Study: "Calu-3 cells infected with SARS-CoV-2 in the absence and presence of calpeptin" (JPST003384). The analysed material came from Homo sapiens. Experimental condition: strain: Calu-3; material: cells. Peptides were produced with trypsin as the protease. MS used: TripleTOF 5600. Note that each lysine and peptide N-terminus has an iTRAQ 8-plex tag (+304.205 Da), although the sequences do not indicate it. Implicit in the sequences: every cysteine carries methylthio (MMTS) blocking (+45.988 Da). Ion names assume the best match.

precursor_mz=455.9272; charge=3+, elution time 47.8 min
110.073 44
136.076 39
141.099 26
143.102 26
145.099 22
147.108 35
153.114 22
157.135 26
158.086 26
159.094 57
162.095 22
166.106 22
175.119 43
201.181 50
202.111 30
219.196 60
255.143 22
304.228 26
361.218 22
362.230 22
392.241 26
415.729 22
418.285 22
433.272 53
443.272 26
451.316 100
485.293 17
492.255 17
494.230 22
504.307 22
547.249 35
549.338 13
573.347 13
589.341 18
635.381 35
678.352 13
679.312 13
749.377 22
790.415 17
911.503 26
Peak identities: [(159.09, "imm W"), (175.12, "y(1)+"), (361.22, "y(3)+"), (433.27, "b(1)+"), (492.26, "y(4)+"), (504.31, "b(2)+"), (749.38, "y(6)+")]
Shortlist:
* QALAWMVSR (99%)
Mods: only the fixed ones; Intensity explained: 20%; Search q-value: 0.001; Source protein: Helicase-like transcription factor (HLTF, Q14527); Measured neutral mass: 1364.760 Da; Residues the ladder does not order: A4-W5, V7-S8